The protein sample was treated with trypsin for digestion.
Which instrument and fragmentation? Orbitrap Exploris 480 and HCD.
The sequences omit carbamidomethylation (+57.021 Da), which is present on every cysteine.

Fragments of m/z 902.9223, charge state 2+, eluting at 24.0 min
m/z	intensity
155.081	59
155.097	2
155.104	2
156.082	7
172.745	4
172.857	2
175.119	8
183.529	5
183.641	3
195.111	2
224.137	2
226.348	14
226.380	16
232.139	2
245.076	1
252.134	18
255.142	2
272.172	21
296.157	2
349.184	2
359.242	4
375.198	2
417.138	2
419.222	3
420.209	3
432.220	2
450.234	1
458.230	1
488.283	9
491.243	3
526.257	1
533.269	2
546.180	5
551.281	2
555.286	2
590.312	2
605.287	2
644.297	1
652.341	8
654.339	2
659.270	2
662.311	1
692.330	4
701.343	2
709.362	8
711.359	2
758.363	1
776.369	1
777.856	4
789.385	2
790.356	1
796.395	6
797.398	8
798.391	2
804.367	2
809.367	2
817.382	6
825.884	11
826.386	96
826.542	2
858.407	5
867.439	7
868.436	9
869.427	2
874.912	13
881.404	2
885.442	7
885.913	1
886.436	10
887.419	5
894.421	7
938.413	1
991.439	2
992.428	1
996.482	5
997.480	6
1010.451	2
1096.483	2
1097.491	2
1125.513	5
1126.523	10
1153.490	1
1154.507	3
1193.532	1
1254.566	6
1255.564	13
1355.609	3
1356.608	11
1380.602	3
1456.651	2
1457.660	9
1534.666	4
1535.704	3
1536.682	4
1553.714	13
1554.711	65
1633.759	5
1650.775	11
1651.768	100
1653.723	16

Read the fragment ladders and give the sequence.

In neutral form, the 2+ precursor at m/z 902.9223 has a mass of 1803.830 Da.

y ions, from the C-terminus, starting at water plus a proton (19.018):
y1 175.119: +156.101 = R
y2 272.172: +97.053 = P
y4 458.230: +186.058 = maybe A + D, or E + G; order not shown
y5 555.286: +97.056 = P
y6 652.341: +97.055 = P
y7 709.362: +57.021 = G
y8 796.395: +87.033 = S
y9 867.439: +71.044 = A
y10 996.482: +129.043 = E
y11 1125.513: +129.031 = E
y12 1254.566: +129.053 = E
y13 1355.609: +101.043 = T
y14 1456.651: +101.042 = T
y15 1553.714: +97.063 = P
y16 1650.775: +97.061 = P
Difference between MH+ and the last y ion: 154.06 = maybe G + P; order not shown

b series, N-terminal end first, starting from the mass of a proton (1.007):
b2 155.081: +154.074 = maybe G + P; order not shown
b3 252.134: +97.053 = P
b4 349.184: +97.050 = P
b5 450.234: +101.050 = T
b6 551.281: +101.047 = T
b8 809.367: +258.086 = maybe E + E
b9 938.413: +129.046 = E
b11 1096.483: +158.070 = maybe A + S, or G + T; order not shown
b12 1153.490: +57.007 = G

Sequence with mass gaps: [154.074]PPTTEEEASGPP[186.058]PR.

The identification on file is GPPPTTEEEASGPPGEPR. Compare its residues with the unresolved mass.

- GP: calculated 154.074, observed 154.074
- GE: calculated 186.064, observed 186.058
Peptide mass: 1803.828 Da (calculated).

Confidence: secure, 99%
Matched peaks: 155.08: b2, 175.12: y1, 224.14: a3, 252.13: b3, 255.14: y2-NH3, 272.17: y2, 349.18: b4, 432.22: b5-H2O, 450.23: b5, 458.23: y4, 533.27: b6-H2O, 551.28: b6, 555.29: y5, 652.34: y6, 662.31: b7-H2O, 692.33: y7-NH3, 709.36: y7, 796.40: y8, 809.37: b8, 817.38: y16-NH3++, 825.88: y16++, 867.44: y9, 894.42: precursor-NH3++, 938.41: b9, 991.44: b10-H2O, 996.48: y10, 1096.48: b11, 1125.51: y11, 1153.49: b12, 1254.57: y12, 1355.61: y13, 1456.65: y14, 1535.70: y15-H2O, 1536.68: y15-NH3, 1553.71: y15, 1633.76: y16-NH3, 1650.78: y16